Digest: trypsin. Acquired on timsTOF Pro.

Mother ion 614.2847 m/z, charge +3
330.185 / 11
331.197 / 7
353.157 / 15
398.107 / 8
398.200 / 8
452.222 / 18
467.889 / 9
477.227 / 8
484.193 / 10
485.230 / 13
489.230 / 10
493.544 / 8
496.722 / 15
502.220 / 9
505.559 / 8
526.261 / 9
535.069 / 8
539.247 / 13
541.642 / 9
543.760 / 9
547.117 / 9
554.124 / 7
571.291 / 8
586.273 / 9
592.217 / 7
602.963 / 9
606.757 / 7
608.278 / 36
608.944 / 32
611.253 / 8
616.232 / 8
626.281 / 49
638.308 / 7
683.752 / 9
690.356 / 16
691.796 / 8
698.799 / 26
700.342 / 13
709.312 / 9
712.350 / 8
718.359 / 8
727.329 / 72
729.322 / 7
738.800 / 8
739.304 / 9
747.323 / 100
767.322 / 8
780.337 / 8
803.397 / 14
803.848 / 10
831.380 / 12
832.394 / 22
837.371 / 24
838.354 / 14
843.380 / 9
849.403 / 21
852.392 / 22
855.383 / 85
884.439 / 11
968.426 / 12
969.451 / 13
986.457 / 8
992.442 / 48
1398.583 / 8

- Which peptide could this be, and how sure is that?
  HPLPWSMHQTSSGYGR
Assignment confidence: 0.99
Alternative assignments: none found

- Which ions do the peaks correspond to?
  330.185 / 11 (b3-H2O)
331.197 / 7 (?)
353.157 / 15 (?)
398.107 / 8 (?)
398.200 / 8 (?)
452.222 / 18 (y4)
467.889 / 9 (?)
477.227 / 8 (?)
484.193 / 10 (int SMHQ)
485.230 / 13 (?)
489.230 / 10 (?)
493.544 / 8 (?)
496.722 / 15 (y9²⁺)
502.220 / 9 (?)
505.559 / 8 (?)
526.261 / 9 (?)
535.069 / 8 (?)
539.247 / 13 (y5)
541.642 / 9 (?)
543.760 / 9 (?)
547.117 / 9 (?)
554.124 / 7 (?)
571.291 / 8 (?)
586.273 / 9 (?)
592.217 / 7 (?)
602.963 / 9 (?)
606.757 / 7 (?)
608.278 / 36 (b10²⁺)
608.944 / 32 (?)
611.253 / 8 (?)
616.232 / 8 (?)
626.281 / 49 (y6)
638.308 / 7 (?)
683.752 / 9 (?)
690.356 / 16 (?)
691.796 / 8 (?)
698.799 / 26 (y12²⁺)
700.342 / 13 (b6-H2O)
709.312 / 9 (y7-H2O)
712.350 / 8 (?)
718.359 / 8 (b6)
727.329 / 72 (y7)
729.322 / 7 (?)
738.800 / 8 (?)
739.304 / 9 (?)
747.323 / 100 (y13²⁺)
767.322 / 8 (int PWSMHQ)
780.337 / 8 (?)
803.397 / 14 (?)
803.848 / 10 (?)
831.380 / 12 (b7-H2O)
832.394 / 22 (?)
837.371 / 24 (y8-H2O)
838.354 / 14 (y8-NH3)
843.380 / 9 (y15-H2O²⁺)
849.403 / 21 (b7)
852.392 / 22 (y15²⁺)
855.383 / 85 (y8)
884.439 / 11 (?)
968.426 / 12 (?)
969.451 / 13 (?)
986.457 / 8 (b8)
992.442 / 48 (y9)
1398.583 / 8 (?)